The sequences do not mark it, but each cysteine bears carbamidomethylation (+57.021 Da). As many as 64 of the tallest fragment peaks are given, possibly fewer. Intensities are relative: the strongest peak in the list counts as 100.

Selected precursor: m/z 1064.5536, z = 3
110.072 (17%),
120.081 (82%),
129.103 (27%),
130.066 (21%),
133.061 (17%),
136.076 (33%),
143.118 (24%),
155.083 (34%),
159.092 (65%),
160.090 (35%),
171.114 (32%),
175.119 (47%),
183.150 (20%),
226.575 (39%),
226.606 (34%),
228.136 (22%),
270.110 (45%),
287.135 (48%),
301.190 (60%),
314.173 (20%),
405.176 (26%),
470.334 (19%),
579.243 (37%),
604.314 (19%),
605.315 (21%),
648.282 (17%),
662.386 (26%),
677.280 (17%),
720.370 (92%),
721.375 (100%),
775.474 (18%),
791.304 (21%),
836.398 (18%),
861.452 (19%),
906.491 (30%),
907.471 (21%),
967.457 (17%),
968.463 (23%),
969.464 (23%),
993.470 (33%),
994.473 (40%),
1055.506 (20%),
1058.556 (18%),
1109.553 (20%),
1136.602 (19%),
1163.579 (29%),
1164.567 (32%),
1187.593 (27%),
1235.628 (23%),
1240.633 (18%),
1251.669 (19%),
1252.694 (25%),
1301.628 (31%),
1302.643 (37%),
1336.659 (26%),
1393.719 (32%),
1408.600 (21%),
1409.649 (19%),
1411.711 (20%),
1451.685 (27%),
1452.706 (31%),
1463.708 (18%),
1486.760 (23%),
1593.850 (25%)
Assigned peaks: y1 +R 175.119 | y6 662.386 | y7 +L 775.474 | y8 +M 906.491 | y10 +MV 1136.602 | y12 +QE 1393.719 | y14 +TV 1593.850 | b9 1058.556 | b10 +E 1187.593 | b11 +N 1301.628 | b26²⁺ 1452.706 | imm. W 159.092
Putative IDs:
  RPM(ox)WITSGLENPTVTVQEMVMLSTSVLR [0.90]
Modifications: oxidation on M3; Elemental formula: C138H231N37O43S3; Intensity explained: 19%; Cleavages seen: 11 of 27; Precursor neutral mass: 3190.639 Da; Order not shown by the fragments: R1-L9, P12-V14, T15-V16, Q17-E18, M19-V20, S23-V26

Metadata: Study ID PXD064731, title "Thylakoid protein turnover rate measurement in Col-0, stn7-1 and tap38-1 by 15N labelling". The sample comes from Arabidopsis thaliana. Experimental condition: strain: Col-0; genotype: wild type; treatment: 15N metabolic labelling. Enzyme used for proteolysis: trypsin. Recorded with HCD fragmentation (instrument: Orbitrap Exploris 240).